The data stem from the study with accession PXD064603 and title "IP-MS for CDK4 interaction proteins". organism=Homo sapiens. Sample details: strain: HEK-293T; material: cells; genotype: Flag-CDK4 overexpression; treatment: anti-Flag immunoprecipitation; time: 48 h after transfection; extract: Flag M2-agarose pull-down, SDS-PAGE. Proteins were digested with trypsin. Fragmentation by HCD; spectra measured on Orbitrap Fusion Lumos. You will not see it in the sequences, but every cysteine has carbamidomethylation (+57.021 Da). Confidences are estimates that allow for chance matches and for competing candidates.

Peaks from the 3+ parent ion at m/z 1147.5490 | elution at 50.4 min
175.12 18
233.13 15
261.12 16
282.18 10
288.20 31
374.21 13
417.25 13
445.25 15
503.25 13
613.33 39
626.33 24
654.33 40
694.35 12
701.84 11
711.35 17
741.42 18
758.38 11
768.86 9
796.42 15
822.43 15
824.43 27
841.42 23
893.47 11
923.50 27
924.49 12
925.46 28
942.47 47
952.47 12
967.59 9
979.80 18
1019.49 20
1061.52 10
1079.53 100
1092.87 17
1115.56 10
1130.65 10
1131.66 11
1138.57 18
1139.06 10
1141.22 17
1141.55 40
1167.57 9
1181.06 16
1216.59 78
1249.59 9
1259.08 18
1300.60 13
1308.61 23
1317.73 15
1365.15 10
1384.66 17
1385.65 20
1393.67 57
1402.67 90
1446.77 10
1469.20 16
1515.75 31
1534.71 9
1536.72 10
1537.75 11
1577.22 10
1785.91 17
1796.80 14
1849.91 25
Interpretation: YPIEHGIITN(-nh3)WDDMEKIWHHTFYNELR [leaning, 65%]
Interpreted peaks: y8 (1079.53), y10 (1402.67), y9 (1216.59), y7 (942.47), b11^2 (654.33), precursor-18^3 (1141.55), y11 (1515.75), y2 (288.20), b8 (923.50), y6 (841.42), y10-17 (1385.65), y1 (175.12), y10-18 (1384.66), b2 (261.12), y12^2 (822.43), a2 (233.13), b21^2 (1300.60), b4 (503.25), y3 (417.25), b3 (374.21), y14^2 (952.47), y5 (694.35), y11^2 (758.38), y10^2 (701.84), b25^2 (1577.22), y8-18 (1061.52)